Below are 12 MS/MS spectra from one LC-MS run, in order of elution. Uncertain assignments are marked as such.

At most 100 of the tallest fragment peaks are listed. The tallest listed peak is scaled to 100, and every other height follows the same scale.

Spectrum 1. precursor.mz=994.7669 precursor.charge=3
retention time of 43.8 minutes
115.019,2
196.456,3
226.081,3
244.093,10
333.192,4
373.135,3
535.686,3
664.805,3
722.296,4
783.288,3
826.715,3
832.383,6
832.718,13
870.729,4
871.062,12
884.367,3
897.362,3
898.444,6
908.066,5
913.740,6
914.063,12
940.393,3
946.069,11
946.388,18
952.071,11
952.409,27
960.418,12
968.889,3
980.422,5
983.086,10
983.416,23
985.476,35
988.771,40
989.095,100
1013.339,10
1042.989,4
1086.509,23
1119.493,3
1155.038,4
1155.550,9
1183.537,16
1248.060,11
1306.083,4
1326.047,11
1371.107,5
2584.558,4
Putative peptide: NEEDEGHSN[Deamidated]SSPRHSEAATAQREEWK - 0.90
Calculated monoisotopic mass: 2981.2772 Da
Labelled peaks: 226.081: b2-H2O; 244.093: b2; 333.192: y2; 373.135: b3; 897.362: b16^2; 898.444: y15^2; 913.740: y24^3; 985.476: y17^2; 988.771: prec-H2O^3; 989.095: prec-NH3^3; 1013.339: b9; 1042.989: y18^2; 1086.509: y19^2; 1155.038: y20^2; 1155.550: y20^2 M+1; 1183.537: y21^2; 1248.060: y22^2

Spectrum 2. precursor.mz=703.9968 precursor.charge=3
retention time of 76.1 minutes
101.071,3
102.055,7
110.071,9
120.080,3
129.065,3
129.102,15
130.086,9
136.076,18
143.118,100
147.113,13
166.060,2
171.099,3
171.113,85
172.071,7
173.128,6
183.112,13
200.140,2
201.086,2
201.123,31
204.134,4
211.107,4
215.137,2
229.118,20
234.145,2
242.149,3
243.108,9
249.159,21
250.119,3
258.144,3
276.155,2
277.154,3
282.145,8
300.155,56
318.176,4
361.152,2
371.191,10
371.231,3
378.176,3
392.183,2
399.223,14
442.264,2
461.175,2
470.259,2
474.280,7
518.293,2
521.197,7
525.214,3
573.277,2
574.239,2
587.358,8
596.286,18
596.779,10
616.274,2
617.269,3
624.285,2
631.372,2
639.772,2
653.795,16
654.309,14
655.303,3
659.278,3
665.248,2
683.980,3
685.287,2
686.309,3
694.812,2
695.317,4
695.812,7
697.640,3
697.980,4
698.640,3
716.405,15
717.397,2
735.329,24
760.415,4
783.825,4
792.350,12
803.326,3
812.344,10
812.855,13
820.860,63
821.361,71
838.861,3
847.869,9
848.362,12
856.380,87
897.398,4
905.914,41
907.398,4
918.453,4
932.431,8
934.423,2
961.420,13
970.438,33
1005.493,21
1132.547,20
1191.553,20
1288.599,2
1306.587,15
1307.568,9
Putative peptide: AVEVAGNYDGESSDELRNGK - 0.99
Calculated monoisotopic mass: 2108.9611 Da
Labelled peaks: 101.071: int(AG-CO); 102.055: immonium E; 129.065: int(AG); 129.102: y1-H2O; 130.086: y1-NH3; 136.076: immonium Y; 143.118: a2; 147.113: y1; 171.113: b2; 172.071: int(GN); 201.123: int(VE-CO); 204.134: y2; 211.107: int(VE-H2O); 229.118: int(VE); 243.108: int(AGN); 282.145: b3-H2O; 300.155: b3; 318.176: y3; 371.231: a4; 399.223: b4; 442.264: a5; 470.259: b5; 474.280: y4; 587.358: y5; 596.286: y11^2; 653.795: y12^2; 716.405: y6; 735.329: y13^2; 792.350: y14^2; 812.344: y15-NH3^2; 820.860: y15^2; 821.361: y15^2 M+1; 847.869: y16-NH3^2; 856.380: y16^2; 897.398: y17-NH3^2; 905.914: y17^2; 918.453: y8; 961.420: y18-H2O^2; 970.438: y18^2; 1005.493: y9; 1191.553: y11; 1306.587: y12

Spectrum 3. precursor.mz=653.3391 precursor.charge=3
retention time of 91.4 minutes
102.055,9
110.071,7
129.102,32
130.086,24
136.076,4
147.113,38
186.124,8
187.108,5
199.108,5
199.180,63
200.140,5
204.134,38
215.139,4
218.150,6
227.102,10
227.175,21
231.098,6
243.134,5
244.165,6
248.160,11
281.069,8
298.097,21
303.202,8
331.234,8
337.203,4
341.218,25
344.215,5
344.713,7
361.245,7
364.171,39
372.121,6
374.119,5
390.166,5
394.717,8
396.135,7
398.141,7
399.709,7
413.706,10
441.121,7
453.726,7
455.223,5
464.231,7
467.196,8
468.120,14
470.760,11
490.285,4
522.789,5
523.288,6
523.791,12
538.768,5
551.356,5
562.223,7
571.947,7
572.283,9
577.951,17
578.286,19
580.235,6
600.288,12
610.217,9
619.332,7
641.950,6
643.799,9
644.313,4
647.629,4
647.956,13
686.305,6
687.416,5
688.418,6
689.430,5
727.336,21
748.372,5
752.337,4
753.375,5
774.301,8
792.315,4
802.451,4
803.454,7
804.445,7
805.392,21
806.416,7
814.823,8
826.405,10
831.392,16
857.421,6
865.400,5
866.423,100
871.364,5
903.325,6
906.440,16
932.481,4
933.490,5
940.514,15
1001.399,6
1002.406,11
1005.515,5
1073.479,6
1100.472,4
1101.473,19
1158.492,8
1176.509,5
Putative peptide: LLPERQTDVTGEEELTK - 0.99
Calculated monoisotopic mass: 1957.0004 Da
Labelled peaks: 102.055: immonium E; 129.102: y1-H2O; 130.086: y1-NH3; 147.113: y1; 199.180: a2; 227.175: b2; 248.160: y2; 344.215: y3-NH3; 361.245: y3; 453.726: y8^2; 490.285: y4; 577.951: y15^3; 578.286: y15^3 M+1; 619.332: y5; 727.336: int(PERQTD); 748.372: y6; 753.375: y13^2; 805.392: y7; 857.421: y15-H2O^2; 866.423: y15^2; 906.440: y8; 1005.515: y9

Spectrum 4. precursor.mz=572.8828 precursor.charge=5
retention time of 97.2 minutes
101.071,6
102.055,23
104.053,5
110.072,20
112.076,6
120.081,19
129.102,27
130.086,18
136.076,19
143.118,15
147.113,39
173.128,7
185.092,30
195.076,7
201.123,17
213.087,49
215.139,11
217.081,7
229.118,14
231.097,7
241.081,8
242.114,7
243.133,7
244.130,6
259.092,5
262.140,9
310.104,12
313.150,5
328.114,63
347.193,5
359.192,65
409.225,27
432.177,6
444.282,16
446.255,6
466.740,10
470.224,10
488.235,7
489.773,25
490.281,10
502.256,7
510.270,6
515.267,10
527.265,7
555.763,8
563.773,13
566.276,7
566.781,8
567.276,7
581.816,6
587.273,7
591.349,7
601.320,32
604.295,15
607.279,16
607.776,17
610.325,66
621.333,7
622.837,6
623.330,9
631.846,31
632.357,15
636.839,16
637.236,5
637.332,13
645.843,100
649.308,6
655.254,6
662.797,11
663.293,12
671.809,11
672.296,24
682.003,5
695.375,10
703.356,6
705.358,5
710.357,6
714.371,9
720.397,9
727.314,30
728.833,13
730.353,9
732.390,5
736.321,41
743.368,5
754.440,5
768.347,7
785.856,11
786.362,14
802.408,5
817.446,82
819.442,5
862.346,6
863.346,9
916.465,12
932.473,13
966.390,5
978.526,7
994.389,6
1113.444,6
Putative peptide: [Acetyl]-GKIDAKVHSPSGAVEEC[Carbamidomethyl]HVSELEPDK - 0.99
Calculated monoisotopic mass: 2859.3709 Da
Labelled peaks: 102.055: immonium E; 110.072: immonium H; 129.102: y1-H2O; 130.086: y1-NH3; 147.113: y1; 185.092: int(SP); 201.123: int(ID-CO); 213.087: int(PD); 215.139: int(EL-CO); 217.081: int(SE); 229.118: int(ID); 231.097: int(EE-CO); 241.081: int(EE-H2O); 242.114: int(PSG); 243.133: int(EL); 244.130: y2-H2O; 259.092: int(EE); 262.140: y2; 313.150: int(PSGA); 359.192: y3; 446.255: b8^2; 470.224: y4-H2O; 488.235: y4; 489.773: b9^2; 527.265: y9^2; 581.816: b11^2; 601.320: y5; 607.279: y10^2; 607.776: y10^2 M+1; 610.325: b12^2; 636.839: b13-H2O^2; 637.332: b13-NH3^2; 645.843: b13^2; 662.797: y11-H2O^2; 663.293: y11-NH3^2; 682.003: b19^3; 695.375: b14^2; 727.314: y12-H2O^2; 736.321: y12^2; 754.440: b7; 785.856: y13^2; 786.362: y13^2 M+1; 916.465: y8

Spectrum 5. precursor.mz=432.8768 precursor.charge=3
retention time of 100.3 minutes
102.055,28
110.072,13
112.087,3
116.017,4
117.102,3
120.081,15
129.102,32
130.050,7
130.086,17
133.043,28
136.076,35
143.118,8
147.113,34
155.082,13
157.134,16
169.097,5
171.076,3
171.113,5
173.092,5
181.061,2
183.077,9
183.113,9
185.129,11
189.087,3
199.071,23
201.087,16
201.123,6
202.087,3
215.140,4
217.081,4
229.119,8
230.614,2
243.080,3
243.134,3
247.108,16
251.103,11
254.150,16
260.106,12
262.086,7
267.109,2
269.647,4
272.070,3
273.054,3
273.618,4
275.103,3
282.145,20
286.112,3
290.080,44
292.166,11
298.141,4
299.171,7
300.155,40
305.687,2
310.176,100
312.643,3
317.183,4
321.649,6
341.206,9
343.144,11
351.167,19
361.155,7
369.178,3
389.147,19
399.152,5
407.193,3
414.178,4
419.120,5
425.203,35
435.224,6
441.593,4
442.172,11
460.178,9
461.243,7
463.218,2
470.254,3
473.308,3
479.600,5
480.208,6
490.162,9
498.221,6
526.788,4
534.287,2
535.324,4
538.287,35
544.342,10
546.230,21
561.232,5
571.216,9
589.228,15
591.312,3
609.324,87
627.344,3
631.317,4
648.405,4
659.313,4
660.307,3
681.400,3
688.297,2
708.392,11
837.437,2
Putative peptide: EAVC[Carbamidomethyl]EVALDYK - 0.99
Calculated monoisotopic mass: 1295.6068 Da
Labelled peaks: 102.055: a1; 129.102: y1-H2O; 130.086: y1-NH3; 133.043: immonium C(cam); 136.076: immonium Y; 143.118: int(AV-CO); 147.113: y1; 157.134: int(AL-CO); 171.113: int(AV); 173.092: a2; 183.077: b2-H2O; 185.129: int(AL); 201.087: b2; 201.123: int(EV-CO); 229.119: int(EV); 260.106: int(VC[Carbamidomethyl]); 262.086: int(C[Carbamidomethyl]E-CO); 269.647: y4^2; 272.070: int(C[Carbamidomethyl]E-H2O); 282.145: b3-H2O; 290.080: int(C[Carbamidomethyl]E); 292.166: y2-H2O; 300.155: b3; 310.176: y2; 389.147: int(VC[Carbamidomethyl]E); 407.193: y3-H2O; 425.203: y3; 442.172: b4-H2O; 463.218: int(ALDY); 538.287: y4; 561.232: a5; 571.216: b5-H2O; 589.228: b5; 591.312: y5-H2O; 609.324: y5; 660.307: a6; 688.297: b6; 708.392: y6; 837.437: y7

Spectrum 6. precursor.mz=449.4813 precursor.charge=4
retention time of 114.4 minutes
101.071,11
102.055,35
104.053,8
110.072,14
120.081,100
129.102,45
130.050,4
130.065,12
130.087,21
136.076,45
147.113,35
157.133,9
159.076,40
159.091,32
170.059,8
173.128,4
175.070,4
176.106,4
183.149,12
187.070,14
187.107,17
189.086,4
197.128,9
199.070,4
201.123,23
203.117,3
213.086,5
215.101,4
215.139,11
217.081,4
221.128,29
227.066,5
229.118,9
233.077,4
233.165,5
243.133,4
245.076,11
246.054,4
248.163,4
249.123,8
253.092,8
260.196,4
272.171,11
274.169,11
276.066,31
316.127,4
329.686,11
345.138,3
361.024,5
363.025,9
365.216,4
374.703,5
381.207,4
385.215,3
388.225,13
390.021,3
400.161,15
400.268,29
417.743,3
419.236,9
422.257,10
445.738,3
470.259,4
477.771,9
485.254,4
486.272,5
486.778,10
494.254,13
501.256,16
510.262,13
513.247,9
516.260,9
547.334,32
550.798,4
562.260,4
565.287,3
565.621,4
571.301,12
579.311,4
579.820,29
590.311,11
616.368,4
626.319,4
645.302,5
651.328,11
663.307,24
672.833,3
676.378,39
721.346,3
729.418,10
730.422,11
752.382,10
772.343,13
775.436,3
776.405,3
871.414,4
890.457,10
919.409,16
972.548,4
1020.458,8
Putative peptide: TFREEIEDVEFPRK - 0.99
Calculated monoisotopic mass: 1793.8948 Da
Labelled peaks: 102.055: immonium E; 120.081: immonium F; 129.102: y1-H2O; 130.087: y1-NH3; 147.113: y1; 203.117: b3^2; 221.128: a2; 249.123: b2; 274.169: y4^2; 329.686: y5-H2O^2; 388.225: y6^2; 400.268: y3; 445.738: y7^2; 501.256: y8-H2O^2; 510.262: y8^2; 516.260: y12^3; 547.334: y4; 562.260: int(FREE); 565.287: y13^3; 565.621: y13^3 M+1; 645.302: b5-H2O; 663.307: b5; 676.378: y5; 775.436: y6; 776.405: b6; 890.457: y7; 1020.458: b8

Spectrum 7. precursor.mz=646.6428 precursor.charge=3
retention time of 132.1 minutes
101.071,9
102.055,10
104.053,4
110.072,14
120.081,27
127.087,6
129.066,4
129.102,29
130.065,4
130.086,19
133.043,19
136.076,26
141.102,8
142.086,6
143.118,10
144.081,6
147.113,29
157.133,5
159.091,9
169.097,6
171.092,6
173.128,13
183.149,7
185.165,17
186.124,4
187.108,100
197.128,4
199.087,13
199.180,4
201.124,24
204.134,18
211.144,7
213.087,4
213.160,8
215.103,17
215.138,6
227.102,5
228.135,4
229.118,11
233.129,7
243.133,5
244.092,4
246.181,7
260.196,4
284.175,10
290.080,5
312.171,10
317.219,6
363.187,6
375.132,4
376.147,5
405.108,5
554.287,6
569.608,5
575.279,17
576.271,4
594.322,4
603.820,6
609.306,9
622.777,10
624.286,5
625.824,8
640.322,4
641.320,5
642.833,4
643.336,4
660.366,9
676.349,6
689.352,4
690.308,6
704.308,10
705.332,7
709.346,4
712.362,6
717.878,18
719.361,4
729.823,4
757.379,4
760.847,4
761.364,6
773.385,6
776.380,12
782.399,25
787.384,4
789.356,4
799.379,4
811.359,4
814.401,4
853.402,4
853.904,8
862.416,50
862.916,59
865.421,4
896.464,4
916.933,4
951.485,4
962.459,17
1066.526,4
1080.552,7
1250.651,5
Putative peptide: DVC[Carbamidomethyl]EDLVRHGYNYLGK - 0.99
Calculated monoisotopic mass: 1936.9101 Da
Labelled peaks: 102.055: immonium E; 110.072: immonium H; 129.102: y1-H2O; 130.086: y1-NH3; 133.043: immonium C(cam); 136.076: immonium Y; 147.113: y1; 186.124: y2-H2O; 187.108: a2; 204.134: y2; 215.103: b2; 317.219: y3; 375.132: b3; 405.108: int(C[Carbamidomethyl]ED); 554.287: y9^2; 575.279: y14^3; 594.322: y5; 603.820: y10^2; 660.366: y11^2; 717.878: y12^2; 729.823: b12^2; 757.379: y6; 773.385: y13-H2O^2; 782.399: y13^2; 811.359: b13^2; 814.401: y7; 853.402: y14-H2O^2; 853.904: y14-NH3^2; 862.416: y14^2; 862.916: y14^2 M+1

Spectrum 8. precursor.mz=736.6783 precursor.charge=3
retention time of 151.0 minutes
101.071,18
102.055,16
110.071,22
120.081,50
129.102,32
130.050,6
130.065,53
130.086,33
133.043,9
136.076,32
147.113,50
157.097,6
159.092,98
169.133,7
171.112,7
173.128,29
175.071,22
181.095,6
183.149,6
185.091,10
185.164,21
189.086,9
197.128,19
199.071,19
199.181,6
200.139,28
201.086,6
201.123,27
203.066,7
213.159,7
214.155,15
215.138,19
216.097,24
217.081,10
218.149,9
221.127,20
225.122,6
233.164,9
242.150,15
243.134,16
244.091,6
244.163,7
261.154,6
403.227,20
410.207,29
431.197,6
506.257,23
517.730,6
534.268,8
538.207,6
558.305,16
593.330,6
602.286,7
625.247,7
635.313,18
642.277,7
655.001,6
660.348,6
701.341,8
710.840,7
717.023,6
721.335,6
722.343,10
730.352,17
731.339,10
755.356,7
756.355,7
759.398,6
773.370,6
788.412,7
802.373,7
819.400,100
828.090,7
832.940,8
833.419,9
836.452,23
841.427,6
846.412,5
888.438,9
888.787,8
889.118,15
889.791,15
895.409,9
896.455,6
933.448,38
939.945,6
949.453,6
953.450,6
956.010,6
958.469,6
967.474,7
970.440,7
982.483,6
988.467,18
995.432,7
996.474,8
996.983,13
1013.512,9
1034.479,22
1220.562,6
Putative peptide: Q[Deamidated]LNSESLSQWTNPSTMANAK - 0.80 or QLN[Deamidated]SESLSQWTNPSTMANAK - 0.15
These differ only in where the modification sits.
Labelled peaks, taking the likeliest candidate: 101.071: immonium Q; 102.055: a1; 129.102: y1-H2O; 130.086: y1-NH3; 147.113: y1; 159.092: immonium W; 200.139: y2-H2O; 201.123: y2-NH3; 215.138: a2; 218.149: y2; 225.122: b2-H2O; 243.134: b2; 403.227: y4; 410.207: y8^2; 534.268: y5; 602.286: y11-NH3^2; 635.313: y6; 642.277: b6-H2O; 722.343: y7; 755.356: b7-H2O; 756.355: b7-NH3; 773.370: b7; 802.373: y8-NH3; 819.400: y8; 933.448: y9; 970.440: b9-H2O; 988.467: b9; 1034.479: y10; 1220.562: y11

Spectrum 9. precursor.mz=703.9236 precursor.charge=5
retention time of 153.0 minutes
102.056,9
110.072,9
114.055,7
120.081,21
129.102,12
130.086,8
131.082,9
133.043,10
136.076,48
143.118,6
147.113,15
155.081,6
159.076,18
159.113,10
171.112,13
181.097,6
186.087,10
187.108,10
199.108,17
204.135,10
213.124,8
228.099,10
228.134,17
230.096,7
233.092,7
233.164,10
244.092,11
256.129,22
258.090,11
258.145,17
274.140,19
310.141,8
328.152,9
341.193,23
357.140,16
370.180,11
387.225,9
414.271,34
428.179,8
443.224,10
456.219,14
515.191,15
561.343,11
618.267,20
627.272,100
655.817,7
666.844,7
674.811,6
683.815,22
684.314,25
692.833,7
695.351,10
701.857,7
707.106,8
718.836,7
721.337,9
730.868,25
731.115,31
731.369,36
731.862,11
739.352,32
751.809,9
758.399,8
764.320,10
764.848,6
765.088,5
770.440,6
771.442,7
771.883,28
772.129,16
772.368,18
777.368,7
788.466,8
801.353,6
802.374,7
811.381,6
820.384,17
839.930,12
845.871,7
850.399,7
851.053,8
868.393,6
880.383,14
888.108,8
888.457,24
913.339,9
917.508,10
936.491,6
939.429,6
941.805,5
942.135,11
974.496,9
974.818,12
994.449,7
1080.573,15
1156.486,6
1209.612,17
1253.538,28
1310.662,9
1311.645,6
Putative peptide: SAVQGPPERDLC[Carbamidomethyl]GC[Carbamidomethyl]YSVSSVLPGC[Carbamidomethyl]AEPWN[Deamidated]HGK - 0.99
Calculated monoisotopic mass: 3514.5704 Da
Labelled peaks: 102.056: immonium E; 110.072: immonium H; 129.102: y1-H2O; 130.086: y1-NH3; 131.082: a2; 133.043: immonium C(cam); 136.076: immonium Y; 147.113: y1; 159.076: b2; 187.108: y2-NH3; 204.135: y2; 256.129: int(SVS-H2O); 258.145: b3; 274.140: int(SVS); 341.193: y3; 370.180: y6^2; 387.225: int(SSVL); 443.224: b5; 456.219: y4; 515.191: int(PGC[Carbamidomethyl]AE); 618.267: y11-H2O^2; 627.272: y11^2; 655.817: b12^2; 674.811: y12-H2O^2; 683.815: y12^2; 684.314: y12^2 M+1; 739.352: y6; 811.381: y15-H2O^2; 820.384: y15^2; 845.871: b15^2; 868.393: y7; 880.383: b16-H2O^2; 939.429: y8; 1156.486: y10; 1253.538: y11

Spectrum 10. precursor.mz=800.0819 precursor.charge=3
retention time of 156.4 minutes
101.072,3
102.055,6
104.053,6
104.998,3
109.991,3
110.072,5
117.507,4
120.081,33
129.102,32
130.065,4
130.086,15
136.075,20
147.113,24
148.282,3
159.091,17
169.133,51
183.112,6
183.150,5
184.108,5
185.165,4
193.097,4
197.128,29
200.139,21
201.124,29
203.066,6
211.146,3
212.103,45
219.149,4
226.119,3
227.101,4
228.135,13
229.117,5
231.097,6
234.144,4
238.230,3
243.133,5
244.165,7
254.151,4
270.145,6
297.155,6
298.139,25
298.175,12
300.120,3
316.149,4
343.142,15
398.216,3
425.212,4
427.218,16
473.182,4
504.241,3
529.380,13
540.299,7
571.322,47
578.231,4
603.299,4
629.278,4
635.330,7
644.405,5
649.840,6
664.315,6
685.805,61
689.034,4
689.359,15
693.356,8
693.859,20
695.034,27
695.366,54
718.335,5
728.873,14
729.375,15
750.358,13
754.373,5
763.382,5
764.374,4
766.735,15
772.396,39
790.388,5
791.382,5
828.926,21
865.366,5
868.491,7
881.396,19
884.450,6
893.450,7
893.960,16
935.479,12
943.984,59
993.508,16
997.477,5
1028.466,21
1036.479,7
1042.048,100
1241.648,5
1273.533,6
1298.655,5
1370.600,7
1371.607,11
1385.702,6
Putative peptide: DSIPVTELSASGPFESHDLLRK - 0.99
Calculated monoisotopic mass: 2397.2176 Da
Labelled peaks: 102.055: immonium E; 110.072: immonium H; 120.081: immonium F; 129.102: y1-H2O; 130.086: y1-NH3; 147.113: y1; 200.139: y3-NH3^2; 203.066: b2; 298.139: b3-H2O; 298.175: int(SIP); 316.149: b3; 529.380: y4; 540.299: int(PVTEL); 644.405: y5; 649.840: y11^2; 693.356: y12^2; 728.873: y13^2; 729.375: y13^2 M+1; 763.382: y14-H2O^2; 772.396: y14^2; 828.926: y15^2; 868.491: y7; 884.450: y16-H2O^2; 893.450: y16^2; 935.479: y17-NH3^2; 943.984: y17^2; 993.508: y18^2; 1042.048: y19^2; 1241.648: y10; 1298.655: y11; 1385.702: y12

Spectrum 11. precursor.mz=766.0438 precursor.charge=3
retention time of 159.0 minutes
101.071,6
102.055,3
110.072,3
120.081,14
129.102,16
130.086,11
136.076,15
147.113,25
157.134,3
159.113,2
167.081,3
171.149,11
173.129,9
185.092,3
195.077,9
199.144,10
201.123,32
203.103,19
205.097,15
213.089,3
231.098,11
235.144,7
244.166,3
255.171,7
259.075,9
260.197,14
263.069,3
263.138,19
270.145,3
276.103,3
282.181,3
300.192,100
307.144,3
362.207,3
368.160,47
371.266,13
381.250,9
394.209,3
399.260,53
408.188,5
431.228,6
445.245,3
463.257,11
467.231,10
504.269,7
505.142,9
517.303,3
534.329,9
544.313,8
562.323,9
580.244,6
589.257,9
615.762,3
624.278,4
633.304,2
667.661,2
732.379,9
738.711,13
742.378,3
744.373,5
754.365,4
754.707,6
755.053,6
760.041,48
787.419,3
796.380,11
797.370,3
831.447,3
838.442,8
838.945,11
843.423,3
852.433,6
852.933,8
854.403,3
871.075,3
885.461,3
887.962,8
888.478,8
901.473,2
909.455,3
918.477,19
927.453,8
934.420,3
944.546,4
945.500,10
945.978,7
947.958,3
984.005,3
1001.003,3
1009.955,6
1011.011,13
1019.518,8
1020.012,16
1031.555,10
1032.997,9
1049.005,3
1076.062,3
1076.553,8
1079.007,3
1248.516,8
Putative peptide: QM[Oxidation]MDVSRTQTAISVVEEDLK - 0.99
Calculated monoisotopic mass: 2295.1086 Da
Labelled peaks: 101.071: a1; 102.055: immonium E; 129.102: y1-H2O; 130.086: y1-NH3; 147.113: y1; 259.075: b2-NH3; 260.197: y2; 276.103: b2; 282.181: int(ISV-H2O); 300.192: int(ISV); 399.260: int(ISVV); 504.269: y4; 505.142: b4-NH3; 589.257: b10-NH3^2; 624.278: b11-H2O^2; 633.304: y5; 732.379: y6; 760.041: prec-H2O^3; 831.447: y7; 838.442: y15^2; 838.945: y15^2 M+1; 918.477: y8; 945.500: y17^2; 1009.955: b18-H2O^2; 1011.011: y18^2; 1031.555: y9; 1248.516: b11-NH3

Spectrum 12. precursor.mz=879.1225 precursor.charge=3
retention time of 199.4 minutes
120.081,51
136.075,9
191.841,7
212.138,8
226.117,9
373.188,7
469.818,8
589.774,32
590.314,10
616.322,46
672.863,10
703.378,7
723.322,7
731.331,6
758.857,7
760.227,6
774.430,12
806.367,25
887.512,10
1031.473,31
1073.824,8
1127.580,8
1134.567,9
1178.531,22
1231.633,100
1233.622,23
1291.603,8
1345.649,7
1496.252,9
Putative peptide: LGYAGNTEPQFIIPSC[Carbamidomethyl]IAIRESAK - 0.60 or something else - 0.40
Labelled peaks: 120.081: immonium F; 136.075: immonium Y; 226.117: int(PQ); 590.314: y5; 616.322: y11^2; 672.863: y12^2; 774.430: y7; 806.367: b8; 887.512: y8; 1031.473: b10; 1134.567: y10; 1178.531: b11; 1231.633: y11; 1291.603: b12

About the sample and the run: Sample source (organism): Homo sapiens. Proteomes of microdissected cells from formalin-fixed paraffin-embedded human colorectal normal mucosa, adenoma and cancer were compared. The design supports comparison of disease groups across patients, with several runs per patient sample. FFPE tissue microdissection, protein extraction, digestion, LC-MS/MS on Q Exactive; total protein approach quantification. Peptides were produced with trypsin as the protease. Dissociation method: HCD.